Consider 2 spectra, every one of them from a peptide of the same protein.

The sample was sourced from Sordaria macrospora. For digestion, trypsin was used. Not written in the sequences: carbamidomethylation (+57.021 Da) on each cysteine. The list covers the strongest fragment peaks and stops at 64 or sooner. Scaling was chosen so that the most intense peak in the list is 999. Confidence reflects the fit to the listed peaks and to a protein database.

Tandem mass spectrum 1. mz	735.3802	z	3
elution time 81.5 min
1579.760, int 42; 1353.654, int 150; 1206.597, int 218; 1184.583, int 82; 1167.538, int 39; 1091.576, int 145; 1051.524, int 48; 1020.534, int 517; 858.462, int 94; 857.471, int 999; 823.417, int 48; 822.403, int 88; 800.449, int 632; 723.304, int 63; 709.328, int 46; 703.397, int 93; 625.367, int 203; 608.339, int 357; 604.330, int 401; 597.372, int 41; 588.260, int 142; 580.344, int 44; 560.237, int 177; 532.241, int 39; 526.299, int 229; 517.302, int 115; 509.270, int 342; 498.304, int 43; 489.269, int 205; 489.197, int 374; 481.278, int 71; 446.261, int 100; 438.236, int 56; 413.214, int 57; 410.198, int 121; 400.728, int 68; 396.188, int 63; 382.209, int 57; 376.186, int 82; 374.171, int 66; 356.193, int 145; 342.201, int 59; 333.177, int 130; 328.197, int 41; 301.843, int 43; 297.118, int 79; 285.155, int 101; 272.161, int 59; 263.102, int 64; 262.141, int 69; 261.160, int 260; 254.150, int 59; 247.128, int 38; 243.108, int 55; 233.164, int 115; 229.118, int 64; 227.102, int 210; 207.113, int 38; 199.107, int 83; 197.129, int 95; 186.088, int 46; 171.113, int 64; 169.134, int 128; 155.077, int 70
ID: VANAGIVPEFDAYGPVSALADK
P(correct): 0.99
Fragment matches:
- internal VP-CO, 169.13
- b2, 171.11
- internal AN, 186.09
- internal VP, 197.13
- internal PE-CO, 199.11
- internal PE, 227.10
- internal NAG, 243.11
- internal GPV, 254.15
- y2, 262.14
- internal FD, 263.10
- internal SAL, 272.16
- b3, 285.16
- a4, 328.20
- y3, 333.18
- b4, 356.19
- internal PEF, 374.17
- b5-NH3, 396.19
- y8^2, 400.73
- b5, 413.21
- y4, 446.26
- internal PEFD, 489.20
- a6, 498.30
- b6-NH3, 509.27
- y5, 517.30
- b6, 526.30
- internal PEFDA, 560.24
- a7, 597.37
- y6, 604.33
- b7-NH3, 608.34
- b7, 625.37
- y7, 703.40
- y8, 800.45
- y9, 857.47
- y10, 1020.53
- y11, 1091.58
- b12, 1184.58
- y12, 1206.60
- y13, 1353.65
- y15, 1579.76

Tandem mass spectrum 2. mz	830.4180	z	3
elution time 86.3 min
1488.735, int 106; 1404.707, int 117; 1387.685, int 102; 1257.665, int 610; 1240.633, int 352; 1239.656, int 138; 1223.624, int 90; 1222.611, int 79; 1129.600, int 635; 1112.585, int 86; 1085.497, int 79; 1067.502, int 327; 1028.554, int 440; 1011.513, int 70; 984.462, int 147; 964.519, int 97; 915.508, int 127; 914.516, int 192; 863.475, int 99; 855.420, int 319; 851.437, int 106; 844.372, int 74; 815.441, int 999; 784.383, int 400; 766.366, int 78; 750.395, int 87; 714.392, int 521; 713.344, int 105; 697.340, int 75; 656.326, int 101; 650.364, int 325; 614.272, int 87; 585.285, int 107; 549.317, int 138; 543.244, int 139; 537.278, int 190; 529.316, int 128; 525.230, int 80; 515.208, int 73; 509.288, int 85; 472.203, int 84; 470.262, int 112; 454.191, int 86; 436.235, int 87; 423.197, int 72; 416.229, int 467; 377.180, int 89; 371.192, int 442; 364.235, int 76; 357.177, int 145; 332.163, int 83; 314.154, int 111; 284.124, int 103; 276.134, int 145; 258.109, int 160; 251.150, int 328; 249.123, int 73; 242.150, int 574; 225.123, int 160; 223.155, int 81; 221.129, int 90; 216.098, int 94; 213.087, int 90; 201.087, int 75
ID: IQEVDAGAAETFQTNVTGQLHLF
P(correct): 0.99
Fragment matches:
- internal AE, 201.09
- internal TN, 216.10
- internal TF-CO, 221.13
- internal LH-CO, 223.16
- b2-NH3, 225.12
- b2, 242.15
- internal TF, 249.12
- internal LH, 251.15
- internal QE, 258.11
- internal FQ, 276.13
- internal QEV, 357.18
- internal LHL, 364.24
- b3, 371.19
- internal TFQ, 377.18
- y3, 416.23
- b4, 470.26
- internal QEVD, 472.20
- y4, 529.32
- b5, 585.29
- b6, 656.33
- b7, 713.34
- y6, 714.39
- b8-H2O, 766.37
- b8, 784.38
- y7, 815.44
- b9, 855.42
- y8, 914.52
- b10, 984.46
- y9-NH3, 1011.51
- y9, 1028.55
- b11-H2O, 1067.50
- b11, 1085.50
- y10-NH3, 1112.59
- y10, 1129.60
- y11-H2O, 1239.66
- y11-NH3, 1240.63
- y11, 1257.67
- y12-NH3, 1387.69
- y13-NH3, 1488.74

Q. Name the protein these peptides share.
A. Short chain dehydrogenase (SMACR_01191, A0A8S8ZXZ9).

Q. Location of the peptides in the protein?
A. VANAGIVPEFDAYGPVSALADK (86-107), IQEVDAGAAETFQTNVTGQLHLF (108-130).

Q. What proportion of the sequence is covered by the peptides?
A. 45 out of 272 residues (17%).